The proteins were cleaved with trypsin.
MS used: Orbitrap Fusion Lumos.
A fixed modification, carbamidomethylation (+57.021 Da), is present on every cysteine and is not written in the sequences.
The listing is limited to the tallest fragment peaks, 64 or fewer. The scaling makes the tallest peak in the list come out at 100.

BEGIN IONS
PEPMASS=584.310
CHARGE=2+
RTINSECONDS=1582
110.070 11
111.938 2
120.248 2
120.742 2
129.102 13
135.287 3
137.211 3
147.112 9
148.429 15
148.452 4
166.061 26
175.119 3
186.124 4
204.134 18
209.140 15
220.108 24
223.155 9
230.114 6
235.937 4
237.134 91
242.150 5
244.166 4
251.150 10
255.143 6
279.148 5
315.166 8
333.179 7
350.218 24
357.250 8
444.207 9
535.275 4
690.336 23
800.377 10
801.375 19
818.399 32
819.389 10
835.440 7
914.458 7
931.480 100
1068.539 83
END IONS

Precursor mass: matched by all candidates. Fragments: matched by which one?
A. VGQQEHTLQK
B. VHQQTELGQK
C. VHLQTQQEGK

C (VHLQTQQEGK). Matched ions (b and y): 2 for A, 4 for B and 10 for C.

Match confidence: 99%
Fragment matches: 147.112: y1 +K, 204.134: y2 +G, 333.179: y3 +E, 690.336: y6 +TQQ, 818.399: y7 +Q, 931.480: y8 +L, 1068.539: y9 +H, 237.134: b2 +VH, 350.218: b3 +L, 835.440: b7, 129.102: y1-H2O, 186.124: y2-H2O, 315.166: y3-H2O, 444.207: y4-NH3, 801.375: y7-NH3, 914.458: y8-NH3, 209.140: a2, 223.155: internal HL-CO, 230.114: internal QT, 242.150: internal LQ, 251.150: internal HL, 110.070: Imm-H